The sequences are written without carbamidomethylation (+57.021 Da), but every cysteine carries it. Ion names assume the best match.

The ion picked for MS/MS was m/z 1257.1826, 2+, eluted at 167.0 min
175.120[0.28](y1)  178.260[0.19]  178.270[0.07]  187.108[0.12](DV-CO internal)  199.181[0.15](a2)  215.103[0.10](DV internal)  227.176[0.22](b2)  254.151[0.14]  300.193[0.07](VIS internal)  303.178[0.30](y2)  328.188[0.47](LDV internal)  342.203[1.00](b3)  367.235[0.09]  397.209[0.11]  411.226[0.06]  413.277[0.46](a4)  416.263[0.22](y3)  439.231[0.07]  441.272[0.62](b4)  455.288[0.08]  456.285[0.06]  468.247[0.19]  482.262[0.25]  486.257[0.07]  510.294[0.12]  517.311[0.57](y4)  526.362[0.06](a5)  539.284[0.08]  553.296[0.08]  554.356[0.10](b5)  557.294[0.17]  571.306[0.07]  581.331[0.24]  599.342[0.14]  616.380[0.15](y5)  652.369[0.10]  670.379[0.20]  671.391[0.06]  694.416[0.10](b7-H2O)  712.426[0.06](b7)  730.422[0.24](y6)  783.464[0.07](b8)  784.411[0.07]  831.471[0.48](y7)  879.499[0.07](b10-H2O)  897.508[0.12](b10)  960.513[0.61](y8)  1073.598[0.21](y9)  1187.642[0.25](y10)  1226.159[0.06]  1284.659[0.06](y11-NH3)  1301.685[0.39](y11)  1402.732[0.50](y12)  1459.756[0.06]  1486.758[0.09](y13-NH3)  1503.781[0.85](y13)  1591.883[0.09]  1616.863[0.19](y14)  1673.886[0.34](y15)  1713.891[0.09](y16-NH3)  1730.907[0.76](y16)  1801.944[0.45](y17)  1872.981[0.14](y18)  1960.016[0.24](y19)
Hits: {"ILDVISAAGGLTTNNIETNVTLQR": "99%"}
Elemental formula: C107H185N31O38; Calculated mass: 2512.3497 Da; Intensity explained: 79%; From protein: Exopolysaccharide export protein (pssN, Q2K587); Location: 205-228; Measured neutral mass: 2512.351 Da

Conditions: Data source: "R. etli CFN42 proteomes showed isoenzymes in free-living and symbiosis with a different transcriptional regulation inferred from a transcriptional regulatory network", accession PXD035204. Species sampled: Rhizobium etli CFN 42. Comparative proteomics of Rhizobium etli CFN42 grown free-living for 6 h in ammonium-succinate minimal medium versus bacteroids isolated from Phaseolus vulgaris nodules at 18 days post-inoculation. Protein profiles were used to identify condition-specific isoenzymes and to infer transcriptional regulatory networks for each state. The sample: strain: CFN42; material: free-living cells; setting: free-living culture; time: 6 h growth; medium: minimal medium with ammonium chloride and succinate. Protein cleavage by trypsin. The measurements used LTQ as the mass spectrometer and HCD for fragmentation.